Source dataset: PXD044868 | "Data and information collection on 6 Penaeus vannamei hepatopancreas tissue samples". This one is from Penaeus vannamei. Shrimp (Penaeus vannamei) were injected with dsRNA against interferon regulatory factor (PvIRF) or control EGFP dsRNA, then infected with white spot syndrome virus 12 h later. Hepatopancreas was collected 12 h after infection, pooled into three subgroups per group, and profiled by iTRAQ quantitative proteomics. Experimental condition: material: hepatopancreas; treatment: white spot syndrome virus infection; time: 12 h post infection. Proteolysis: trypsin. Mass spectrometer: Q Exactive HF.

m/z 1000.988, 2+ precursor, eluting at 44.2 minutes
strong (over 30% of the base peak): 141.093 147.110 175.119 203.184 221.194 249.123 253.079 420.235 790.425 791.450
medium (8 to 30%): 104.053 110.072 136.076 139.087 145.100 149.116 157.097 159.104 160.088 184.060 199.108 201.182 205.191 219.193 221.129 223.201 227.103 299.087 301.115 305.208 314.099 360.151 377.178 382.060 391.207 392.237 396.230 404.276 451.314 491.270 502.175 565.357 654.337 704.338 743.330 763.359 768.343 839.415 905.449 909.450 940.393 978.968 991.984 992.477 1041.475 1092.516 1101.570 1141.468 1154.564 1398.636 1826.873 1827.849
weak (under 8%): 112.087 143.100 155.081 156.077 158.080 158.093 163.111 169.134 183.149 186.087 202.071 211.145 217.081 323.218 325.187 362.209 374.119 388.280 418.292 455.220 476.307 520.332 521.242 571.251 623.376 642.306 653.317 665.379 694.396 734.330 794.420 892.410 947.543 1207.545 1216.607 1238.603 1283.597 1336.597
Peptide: TFIFREDLSEGLSESDR, almost certain, 99%
Monoisotopic mass: 1999.9487 Da
Bonds covered: 9 of 16
Measured neutral mass: 1999.961 Da
Order not shown by the fragments: T1-F2, F4-R5, L8-S9, G11-E14, S15-D16
Peak labels:
ion	m/z
y1	175.119
y3	377.178
y7	763.359
y8	892.410
y10	1092.516
y11	1207.545
y12	1336.597
b2	249.123
b3	362.209
b5	665.379
b6	794.420
b7	909.450
b10	1238.603
y1-17	158.093
y3-17	360.151
b4-18	491.270
a2	221.129
precursor-18^2	991.984
precursor-17^2	992.477
Imm-R-17	112.087